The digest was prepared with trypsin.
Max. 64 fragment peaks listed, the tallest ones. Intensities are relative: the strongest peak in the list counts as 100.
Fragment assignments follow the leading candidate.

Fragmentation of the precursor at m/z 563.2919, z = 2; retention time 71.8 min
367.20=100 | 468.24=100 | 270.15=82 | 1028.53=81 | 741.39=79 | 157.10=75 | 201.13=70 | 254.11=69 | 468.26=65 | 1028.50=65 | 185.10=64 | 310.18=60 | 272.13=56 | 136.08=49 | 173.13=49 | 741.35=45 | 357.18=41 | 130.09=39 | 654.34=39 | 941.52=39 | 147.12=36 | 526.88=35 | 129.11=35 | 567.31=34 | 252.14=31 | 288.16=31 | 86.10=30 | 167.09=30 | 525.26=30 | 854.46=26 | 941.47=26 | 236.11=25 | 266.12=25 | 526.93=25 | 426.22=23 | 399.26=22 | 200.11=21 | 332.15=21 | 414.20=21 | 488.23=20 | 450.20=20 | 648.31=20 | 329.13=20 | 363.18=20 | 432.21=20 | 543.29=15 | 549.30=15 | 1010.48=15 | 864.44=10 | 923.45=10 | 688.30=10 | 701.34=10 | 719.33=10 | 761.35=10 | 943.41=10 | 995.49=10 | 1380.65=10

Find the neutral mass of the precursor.
Taking the proton mass 1.00728 off the m/z and then multiplying by 2 gives 1124.569 Da.

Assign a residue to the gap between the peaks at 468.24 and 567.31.
Gap of 99.07 observed, consistent with residue mass 99.07 for valine (V).

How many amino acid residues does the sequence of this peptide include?
Length: 11 residues.

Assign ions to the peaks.
367.20: y3; 468.24: y4; 567.31: y5; 654.34: y6; 854.46: y8; 1028.53: y10; 272.13: b3; 549.30: y5-H2O; 254.11: b3-H2O; 136.08: Imm-Y

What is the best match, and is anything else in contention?
PSSLSSVTGYK (99%)

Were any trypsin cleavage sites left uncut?
It has none.